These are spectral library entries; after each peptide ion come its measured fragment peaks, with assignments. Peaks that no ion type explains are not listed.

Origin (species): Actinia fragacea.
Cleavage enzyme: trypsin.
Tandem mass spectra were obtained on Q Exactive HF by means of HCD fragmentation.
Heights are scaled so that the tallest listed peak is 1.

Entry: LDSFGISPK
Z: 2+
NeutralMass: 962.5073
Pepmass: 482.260
peak_mz: [120.080,129.102,130.086,147.112,157.097,171.112,185.092,201.122,211.107,226.154,229.117,244.164,258.144,292.128,298.138,316.148,331.196,407.153,444.280,501.300,648.368,735.405,832.419,850.427]
ab: [0.209,0.225,0.104,0.183,0.077,0.046,0.055,0.450,0.166,0.055,0.364,0.455,0.059,0.073,0.074,0.068,0.412,0.052,0.041,0.330,0.146,1.000,0.180,0.434]
ion: ["F immonium","y1-18","y1-17","y1","int SP-28","int GI","int SP","a2","b2-18","y2-18","b2","y2","int GIS","int SFG","b3-18","b3","y3","int DSFG","y4","y5","y6","y7","y8-18","y8"]
Reliability: near certain

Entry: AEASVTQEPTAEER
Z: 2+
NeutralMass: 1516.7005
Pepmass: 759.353
peak_mz: [101.071,173.091,175.118,201.086,240.133,258.144,272.122,341.143,359.153,387.186,440.214,522.228,702.338,831.380,942.406,959.434,1060.485,1159.546,1246.578,1317.618]
ab: [0.100,0.102,0.328,0.381,0.276,0.235,0.118,0.276,0.134,0.116,0.105,0.199,0.561,0.290,0.160,0.232,1.000,0.138,0.140,0.119]
ion: ["Q immonium","a2","y1","b2","int ASV-18","int ASV","b3","b4-18","b4","int EASV","b5-18","y9-17(2+)","y6","y7","y8-17","y8","y9","y10","y11","y12"]
Reliability: near certain

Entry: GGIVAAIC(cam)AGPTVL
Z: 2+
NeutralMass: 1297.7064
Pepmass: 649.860
peak_mz: [132.101,200.138,228.133,231.170,238.117,256.128,299.206,309.190,327.201,355.195,355.234,370.242,398.238,429.268,441.281,469.275,486.291,582.357,699.344,717.350,813.424]
ab: [0.208,0.136,1.000,0.282,0.164,0.133,0.250,0.087,0.368,0.177,0.096,0.164,0.234,0.280,0.296,0.632,0.155,0.207,0.087,0.171,0.107]
ion: ["y1","a3","b3","y2","int GPT-18","int GPT","a4","b4-18","b4","int GPTV","int IVAA","a5","b5","y4","a6","b6","y5","b7","y7-18","y7","b9"]
Reliability: near certain

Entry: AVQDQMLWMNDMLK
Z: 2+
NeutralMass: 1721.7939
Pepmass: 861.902
peak_mz: [101.071,129.102,130.086,143.117,147.112,171.112,260.195,299.170,361.116,372.149,375.132,391.236,414.195,488.213,506.260,547.192,620.304,673.291,751.343,937.421,1050.508,1181.550,1292.565,1424.630,1425.637]
ab: [0.666,0.170,0.110,0.625,0.230,0.398,0.119,0.207,0.259,0.338,0.130,0.110,0.124,0.147,0.167,0.131,0.405,0.175,0.682,1.000,0.545,0.319,0.105,0.328,0.345]
ion: ["Q immonium","y1-18","y1-17","a2","y1","b2","y2","b3","int MND","int QDQ","int DQM","y3","b4","int DQML","y4","int WMND","y5","b6","y6","y7","y8","y9","y10-17","y11","y11 iso1"]
Reliability: near certain